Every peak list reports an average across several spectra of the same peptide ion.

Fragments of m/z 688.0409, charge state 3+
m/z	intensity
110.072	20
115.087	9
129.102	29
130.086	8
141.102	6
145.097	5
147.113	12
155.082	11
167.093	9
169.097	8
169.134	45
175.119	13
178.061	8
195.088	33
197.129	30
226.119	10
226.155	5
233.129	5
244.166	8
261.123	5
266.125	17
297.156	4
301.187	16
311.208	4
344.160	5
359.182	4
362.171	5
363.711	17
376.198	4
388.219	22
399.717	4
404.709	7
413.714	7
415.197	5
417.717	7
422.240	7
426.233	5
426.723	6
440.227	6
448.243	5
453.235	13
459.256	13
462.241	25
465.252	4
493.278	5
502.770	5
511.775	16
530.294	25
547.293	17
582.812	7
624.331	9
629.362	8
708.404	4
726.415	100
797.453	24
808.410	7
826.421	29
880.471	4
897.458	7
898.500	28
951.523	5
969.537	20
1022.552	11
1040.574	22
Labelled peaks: imm H = 110.072; y1-18 = 129.102; y1-17 = 130.086; int AP-28 = 141.102; y1 = 147.113; int GP = 155.082; a2 = 167.093; int AP = 169.097; int PV-28 = 169.134; b2 = 195.088; int PV = 197.129; y2-18 = 226.155; int PY-28 = 233.129; y2 = 244.166; int PY = 261.123; b3 = 266.125; y3 = 301.187; int PYT-18 = 344.160; int PYT = 362.171; y8^2+ = 363.711; y4 = 388.219; b8-18^2+ = 404.709; b8^2+ = 413.714; int PVAAS = 426.233; b9-18^2+ = 453.235; y5 = 459.256; b9^2+ = 462.241; b10-18^2+ = 502.770; b10^2+ = 511.775; y6 = 530.294; b11^2+ = 547.293; b12^2+ = 582.812; b13-18^2+ = 624.331; y7 = 629.362; y8-18 = 708.404; y8 = 726.415; y9 = 797.453; b8-18 = 808.410; b8 = 826.421; y10 = 898.500; y11-18 = 951.523; y11 = 969.537; y12 = 1040.574
Assignment: GHAKPYTAPVAATAPVAASGPK 0.99
Calculated mass: 2061.1007 Da
Explained intensity: 85%
Source protein: PTS system fructose-specific EIIB'BC component (fruA, P20966)

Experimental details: Source species: Escherichia coli. MS2 fragmentation method: HCD.